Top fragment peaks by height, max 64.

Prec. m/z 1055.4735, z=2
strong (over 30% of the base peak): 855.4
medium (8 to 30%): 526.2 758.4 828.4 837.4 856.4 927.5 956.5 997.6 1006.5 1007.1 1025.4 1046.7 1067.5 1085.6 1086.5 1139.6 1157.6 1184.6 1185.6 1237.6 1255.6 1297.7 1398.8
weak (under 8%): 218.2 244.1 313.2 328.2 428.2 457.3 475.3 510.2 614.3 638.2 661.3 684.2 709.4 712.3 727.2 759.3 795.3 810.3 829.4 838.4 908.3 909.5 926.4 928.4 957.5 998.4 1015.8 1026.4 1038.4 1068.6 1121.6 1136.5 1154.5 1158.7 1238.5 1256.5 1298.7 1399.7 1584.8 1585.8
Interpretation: KDS(+79.97)DWTLVETPPGEEQAK [0.98]
PTMs: phosphorylation on S3; Elemental formula: C88H137N22O36P; Error: +1.0 ppm; Intensity explained: 85%; Bond coverage: 12 of 17; Neutral mass: 2108.932 Da; Residues the ladder does not order: K1-D2, S3-D4, G13-E14, E15-Q16, A17-K18
Interpreted peaks:
* 218.2 = y2+
* 244.1 = b2+
* 313.2 = b3-H3PO4+
* 328.2 = y3-H2O+
* 428.2 = b4-H3PO4+
* 457.3 = y4-H2O+
* 475.3 = y4+
* 526.2 = b4+
* 614.3 = b5-H3PO4+
* 661.3 = y6+
* 684.2 = a5+
* 712.3 = b5+
* 758.4 = y7+
* 759.3 = y7+ M+1
* 795.3 = b6-H2O+
* 828.4 = b7-H3PO4+
* 829.4 = b7-H3PO4+ M+1
* 837.4 = y8-H2O+
* 855.4 = y8+
* 856.4 = y8+ M+1
* 908.3 = b7-H2O+
* 926.4 = b7+
* 927.5 = b8-H3PO4+
* 928.4 = b8-H3PO4+ M+1
* 956.5 = y9+
* 957.5 = y9+ M+1
* 997.6 = a8+
* 1006.5 = prec-H3PO4++
* 1025.4 = b8+
* 1026.4 = b8+ M+1
* 1046.7 = prec-H2O++
* 1067.5 = y10-H2O+
* 1085.6 = y10+
* 1086.5 = y10+ M+1
* 1136.5 = b9-H2O+
* 1154.5 = b9+
* 1157.6 = b10-H3PO4+
* 1158.7 = b10-H3PO4+ M+1
* 1184.6 = y11+
* 1185.6 = y11+ M+1
* 1237.6 = b10-H2O+
* 1255.6 = b10+
* 1256.5 = b10+ M+1
* 1297.7 = y12+
* 1298.7 = y12+ M+1
* 1398.8 = y13+
* 1399.7 = y13+ M+1
* 1584.8 = y14+
* 1585.8 = y14+ M+1

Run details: Material from Homo sapiens was analysed. Experimental condition: material: skeletal muscle biopsy; clinical group: healthy (no neuromuscular disorder); extract: whole tissue protein lysate, tryptic digest. Enzyme used for proteolysis: trypsin. The peptide ions were fragmented by HCD; the mass spectrometer was Orbitrap Fusion Lumos. Fragment tolerance: 0.5 m/z.